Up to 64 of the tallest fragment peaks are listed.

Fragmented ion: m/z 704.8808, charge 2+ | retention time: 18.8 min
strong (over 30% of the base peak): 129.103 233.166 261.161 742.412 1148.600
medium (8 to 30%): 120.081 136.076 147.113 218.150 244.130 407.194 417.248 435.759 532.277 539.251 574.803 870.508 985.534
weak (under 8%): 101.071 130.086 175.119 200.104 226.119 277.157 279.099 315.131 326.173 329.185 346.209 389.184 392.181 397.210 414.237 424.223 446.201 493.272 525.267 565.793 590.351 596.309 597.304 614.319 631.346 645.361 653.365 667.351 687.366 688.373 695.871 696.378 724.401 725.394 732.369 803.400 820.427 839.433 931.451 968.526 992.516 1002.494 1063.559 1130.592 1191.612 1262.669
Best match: FIYDKPIDAQAK
Probability: 0.99
Mods: none | Calculated mass: 1407.7398 Da | Mass error: +5.1 ppm | Intensity explained: 91% | Bonds covered: 11 of 11 | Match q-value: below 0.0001 | Protein match: DUF2193 domain-containing protein (MMP0961, Q6LYM9) | Organism: Methanococcus maripaludis
Peak labels: y7 at 742.412 | a2 at 233.166 | b2 at 261.161 | y10 at 1148.600 | y1-H2O at 129.103 | y10++ at 574.803 | imm. F at 120.081 | y8 at 870.508 | y9 at 985.534 | y4 at 417.248 | y2 at 218.150 | imm. Y at 136.076 | internal DK at 244.130 | y1 at 147.113 | internal YDK at 407.194 | y5 at 532.277 | y8++ at 435.759 | b4 at 539.251 | internal PIDAQ at 525.267 | y11++ at 631.346 | b10++ at 596.309 | y6 at 645.361 | b3 at 424.223 | y1-NH3 at 130.086 | b8 at 992.516 | internal PIDA at 397.210 | y3 at 346.209 | y7-NH3 at 725.394 | y7-H2O at 724.401 | internal PID at 326.173 | y10-H2O at 1130.592 | imm. Q at 101.071 | internal YD at 279.099 | b9 at 1063.559 | y9++ at 493.272 | y3-NH3 at 329.185 | parent-H2O++ M+1 at 696.378 | internal IYD at 392.181 | b10 at 1191.612 | internal IY at 277.157 | internal AQ at 200.104 | y10-H2O++ at 565.793 | b5 at 667.351 | parent-H2O++ at 695.871 | internal DAQ at 315.131

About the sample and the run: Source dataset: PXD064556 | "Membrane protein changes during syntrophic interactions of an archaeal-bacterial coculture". Species listed for the study: Nitratidesulfovibrio vulgaris str. Hildenborough and Methanococcus maripaludis S2. Peptides were produced with trypsin as the protease. The peptide ions were fragmented by HCD; the mass spectrometer was Orbitrap Exploris 480.